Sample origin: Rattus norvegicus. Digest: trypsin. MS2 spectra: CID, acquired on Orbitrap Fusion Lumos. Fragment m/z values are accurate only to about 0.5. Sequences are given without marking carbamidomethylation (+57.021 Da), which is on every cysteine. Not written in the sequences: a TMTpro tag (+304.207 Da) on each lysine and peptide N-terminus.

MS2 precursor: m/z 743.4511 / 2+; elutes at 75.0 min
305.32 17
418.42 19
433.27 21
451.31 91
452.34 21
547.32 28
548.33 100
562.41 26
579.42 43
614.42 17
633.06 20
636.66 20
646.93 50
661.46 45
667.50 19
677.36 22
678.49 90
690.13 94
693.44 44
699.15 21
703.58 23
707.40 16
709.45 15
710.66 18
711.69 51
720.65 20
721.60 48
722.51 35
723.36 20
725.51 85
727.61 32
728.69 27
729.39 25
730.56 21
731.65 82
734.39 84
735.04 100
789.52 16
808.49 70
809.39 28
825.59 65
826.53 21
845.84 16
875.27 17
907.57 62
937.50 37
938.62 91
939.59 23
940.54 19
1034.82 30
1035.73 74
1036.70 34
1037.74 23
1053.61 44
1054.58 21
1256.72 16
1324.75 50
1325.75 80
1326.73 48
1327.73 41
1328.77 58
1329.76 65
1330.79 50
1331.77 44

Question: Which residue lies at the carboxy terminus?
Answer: K, lysine.

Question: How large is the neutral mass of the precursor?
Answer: Multiplying (m/z − 1.00728) by 2 gives a neutral mass of 1484.888 Da.

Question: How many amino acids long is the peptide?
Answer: Number of residues: 7.

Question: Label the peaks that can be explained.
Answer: y1 +K = 451.31, y2 +P = 548.33, y3 +L = 661.46, y4 +F = 808.49, y5 +E = 937.50, y6 +P = 1034.82, b3 +FPE = 678.49, b4 +F = 825.59, b5 +L = 938.62, b6 +P = 1035.73, y1-18 = 433.27, parent-18^2 = 734.39, y4 13C = 809.39, b4 13C = 826.53, b5 13C = 939.59, b6 13C = 1036.70

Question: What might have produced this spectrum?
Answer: {"FPEFLPK": 0.99}

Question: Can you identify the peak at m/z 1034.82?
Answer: Ion: y6. m/z: 1034.82. Corresponds to the last 6 residues (PEFLPK), charge 1+.

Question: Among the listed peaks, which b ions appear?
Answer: b3, b4, b5 and b6.

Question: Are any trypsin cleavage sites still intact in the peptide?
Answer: Missed cleavages: none.